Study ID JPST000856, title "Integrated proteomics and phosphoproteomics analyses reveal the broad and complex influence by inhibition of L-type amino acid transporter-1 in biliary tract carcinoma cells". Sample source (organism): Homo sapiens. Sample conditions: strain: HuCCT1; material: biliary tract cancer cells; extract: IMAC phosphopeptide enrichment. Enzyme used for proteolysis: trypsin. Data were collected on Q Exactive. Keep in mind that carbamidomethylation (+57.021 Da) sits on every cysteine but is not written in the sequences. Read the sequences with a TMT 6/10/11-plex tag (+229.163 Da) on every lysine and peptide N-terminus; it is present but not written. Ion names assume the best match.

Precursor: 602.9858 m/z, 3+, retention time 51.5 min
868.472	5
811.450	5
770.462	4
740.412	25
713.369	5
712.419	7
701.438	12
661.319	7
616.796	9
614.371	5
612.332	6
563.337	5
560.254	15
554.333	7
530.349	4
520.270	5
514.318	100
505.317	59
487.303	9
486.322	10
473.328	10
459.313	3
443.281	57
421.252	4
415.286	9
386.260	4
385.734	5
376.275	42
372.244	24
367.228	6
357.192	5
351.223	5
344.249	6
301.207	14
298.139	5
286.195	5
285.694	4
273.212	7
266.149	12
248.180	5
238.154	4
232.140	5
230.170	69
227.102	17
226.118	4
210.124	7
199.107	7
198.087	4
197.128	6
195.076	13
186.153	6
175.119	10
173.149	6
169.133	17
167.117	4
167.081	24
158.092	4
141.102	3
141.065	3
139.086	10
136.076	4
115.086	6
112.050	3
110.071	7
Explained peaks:
376.275  y(1) +K
505.317  y(2) +E
701.438  y(4) +PV
351.223  y(4)(2+)
301.207  b(1) +A
372.244  b(2) +A
443.281  b(3) +A
514.318  b(4) +A
740.412  b(6) +PE
811.450  b(7) +A
868.472  b(8) +G
487.303  y(2)-18
770.462  y(5)-98
385.734  y(5)-98(2+)
421.252  y(6)-98(2+)
273.212  a(1)
344.249  a(2)
415.286  a(3)
486.322  a(4)
712.419  a(6)
169.133  internal PV-28
197.128  internal PV
199.107  internal PE-28
227.102  internal PE
298.139  internal APE
230.170  tag ion
Proposed peptides:
1. AAAAPEAGAS(ph)PVEK	99%
Molecular formula: C70[13C]8H130N17[15N]2O27P; Calculated monoisotopic mass: 1805.9330 Da; Precursor mass error: +1.4 ppm; Bond coverage: 10 of 13; Specificity: one end was not made by the enzyme; Residues the ladder does not order: P5-E6, A9-S10, P11-V12